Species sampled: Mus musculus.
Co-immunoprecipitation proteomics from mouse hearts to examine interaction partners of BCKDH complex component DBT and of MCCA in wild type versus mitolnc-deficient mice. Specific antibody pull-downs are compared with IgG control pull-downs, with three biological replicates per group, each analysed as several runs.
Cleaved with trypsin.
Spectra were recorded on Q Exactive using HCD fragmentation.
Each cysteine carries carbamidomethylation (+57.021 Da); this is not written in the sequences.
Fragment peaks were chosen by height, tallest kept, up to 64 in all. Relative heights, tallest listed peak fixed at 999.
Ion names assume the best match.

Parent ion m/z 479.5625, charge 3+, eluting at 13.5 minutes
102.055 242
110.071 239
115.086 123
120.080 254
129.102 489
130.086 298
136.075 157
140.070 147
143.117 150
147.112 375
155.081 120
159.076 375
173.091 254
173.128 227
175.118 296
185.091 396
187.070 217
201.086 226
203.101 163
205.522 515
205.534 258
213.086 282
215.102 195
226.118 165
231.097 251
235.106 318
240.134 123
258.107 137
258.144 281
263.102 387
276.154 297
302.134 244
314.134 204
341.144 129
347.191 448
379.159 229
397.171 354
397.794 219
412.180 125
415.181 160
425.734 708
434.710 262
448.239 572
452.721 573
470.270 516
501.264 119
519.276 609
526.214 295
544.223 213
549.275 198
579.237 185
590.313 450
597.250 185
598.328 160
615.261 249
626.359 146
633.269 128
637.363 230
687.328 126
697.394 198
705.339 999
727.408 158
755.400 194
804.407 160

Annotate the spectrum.
147.112 is y1 +K, 276.154 is y2 +E, 347.191 is y3 +A, 448.239 is y4 +T, 519.276 is y5 +A, 590.313 is y6 +A, 705.339 is y7 +D, 804.407 is y8 +V, 231.097 is b2 +ET, 633.269 is b6, 129.102 is y1-H2O, 130.086 is y1-NH3, 258.144 is y2-H2O, 501.264 is y5-H2O, 687.328 is y7-H2O, 213.086 is b2-H2O, 314.134 is b3-H2O, 415.181 is b4-H2O, 544.223 is b5-H2O, 615.261 is b6-H2O, 102.055 is a1, 203.101 is a2, 258.107 is internal-DAA, 302.134 is internal-TEA

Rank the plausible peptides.
ETTTEAVDAATAEK (0.99)

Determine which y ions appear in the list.
y1, y2, y3, y4, y5, y6, y7 and y8.

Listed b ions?
b2 and b6.

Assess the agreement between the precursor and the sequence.
Theoretical m/z 479.5632; mass error -1.5 ppm.

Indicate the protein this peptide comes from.
Immunoglobulin G-binding protein G (spg, P06654, Streptococcus sp.), residues 241 to 254.